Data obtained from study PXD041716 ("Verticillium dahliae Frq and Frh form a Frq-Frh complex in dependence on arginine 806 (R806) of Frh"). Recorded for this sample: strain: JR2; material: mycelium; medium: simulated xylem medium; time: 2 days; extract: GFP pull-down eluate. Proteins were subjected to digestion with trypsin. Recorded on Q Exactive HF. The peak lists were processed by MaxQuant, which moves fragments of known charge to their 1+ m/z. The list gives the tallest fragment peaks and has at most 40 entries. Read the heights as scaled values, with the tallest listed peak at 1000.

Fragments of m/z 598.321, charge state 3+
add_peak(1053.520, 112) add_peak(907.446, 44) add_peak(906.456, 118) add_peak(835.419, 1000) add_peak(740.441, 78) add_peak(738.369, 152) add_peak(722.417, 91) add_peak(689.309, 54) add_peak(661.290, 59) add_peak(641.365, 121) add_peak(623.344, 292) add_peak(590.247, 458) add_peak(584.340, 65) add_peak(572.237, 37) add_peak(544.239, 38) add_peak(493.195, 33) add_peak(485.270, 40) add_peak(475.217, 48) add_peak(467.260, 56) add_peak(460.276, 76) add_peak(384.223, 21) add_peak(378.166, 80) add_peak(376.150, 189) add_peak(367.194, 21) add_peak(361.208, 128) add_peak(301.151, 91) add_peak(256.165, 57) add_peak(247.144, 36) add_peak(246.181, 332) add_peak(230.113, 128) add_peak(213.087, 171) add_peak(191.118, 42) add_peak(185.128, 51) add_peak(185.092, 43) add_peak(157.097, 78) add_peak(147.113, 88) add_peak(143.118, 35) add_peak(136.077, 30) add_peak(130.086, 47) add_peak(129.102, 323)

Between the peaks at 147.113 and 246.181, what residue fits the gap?
The difference is 99.068, which corresponds to valine (V), residue mass 99.068.

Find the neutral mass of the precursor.
The value is 1791.941 Da, the product of (m/z − 1.00728) and 3.

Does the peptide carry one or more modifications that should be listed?
Negative.

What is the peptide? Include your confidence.
GVTQALAVFAPDYVDVK, 99%

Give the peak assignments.
a(2) at 129.102, y(1)-NH3 at 130.086, imm(Y) at 136.077, y(1) at 147.113, b(2) at 157.097, int(PD-CO) at 185.092, int(AL) at 185.128, int(PD) at 213.087, int(TQ) at 230.113, y(2) at 246.181, int(VF) at 247.144, int(ALA) at 256.165, int(TQA) at 301.151, y(3) at 361.208, int(PDY) at 376.150, int(DYV) at 378.166, int(QALA) at 384.223, y(4) at 460.276, int(PDYV) at 475.217, int(DYVD) at 493.195, int(PDYVD) at 590.247, y(5) at 623.344, b(7) at 641.365, int(PDYVDV) at 689.309, b(8)-H2O at 722.417, y(6) at 738.369, y(7) at 835.419, y(8) at 906.456, y(9) at 1053.520

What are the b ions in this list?
b2 and b7.

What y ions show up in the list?
y1, y2, y3, y4, y5, y6, y7, y8 and y9.

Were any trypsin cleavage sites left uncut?
Missed cleavages: none.